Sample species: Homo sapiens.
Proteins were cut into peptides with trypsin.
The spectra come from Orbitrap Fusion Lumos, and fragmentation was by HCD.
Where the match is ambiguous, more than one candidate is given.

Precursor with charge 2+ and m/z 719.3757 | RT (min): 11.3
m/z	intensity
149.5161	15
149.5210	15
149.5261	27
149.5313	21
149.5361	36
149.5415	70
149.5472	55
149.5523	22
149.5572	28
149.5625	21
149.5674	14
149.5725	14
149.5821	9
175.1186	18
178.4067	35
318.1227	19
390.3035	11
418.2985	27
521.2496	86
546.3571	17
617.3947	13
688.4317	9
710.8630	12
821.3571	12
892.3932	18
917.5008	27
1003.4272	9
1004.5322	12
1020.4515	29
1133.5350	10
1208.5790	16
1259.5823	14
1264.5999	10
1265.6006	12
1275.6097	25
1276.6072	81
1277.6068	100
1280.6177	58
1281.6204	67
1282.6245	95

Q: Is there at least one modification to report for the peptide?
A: Yes. What should be reported: a TMTpro tag on the N-terminus and carbamidomethylation on C9.

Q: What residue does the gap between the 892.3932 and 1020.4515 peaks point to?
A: The spacing of 128.0583 matches glutamine (Q), whose residue mass is 128.0586.

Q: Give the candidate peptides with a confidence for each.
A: {"(tmtpro)-LQAANDSVC(cam)R": "99%"}

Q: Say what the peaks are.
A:
y1 175.1186
y4 521.2496
y7 821.3571
y8 892.3932
y9 1020.4515
b1 418.2985
b2 546.3571
b3 617.3947
b4 688.4317
b6 917.5008
b7 1004.5322
y2-NH3 318.1227
y9-NH3 1003.4272
a1 390.3035
precursor-NH3^2+ 710.8630

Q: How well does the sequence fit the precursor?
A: The m/z calculates to 719.3756, so the error is +0.1 ppm.

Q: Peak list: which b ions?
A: b1, b2, b3, b4, b6 and b7.

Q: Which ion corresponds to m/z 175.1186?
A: The signal at m/z 175.1186 is annotated y1: the last residue (R), charge 1+.

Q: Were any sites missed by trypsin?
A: There are none.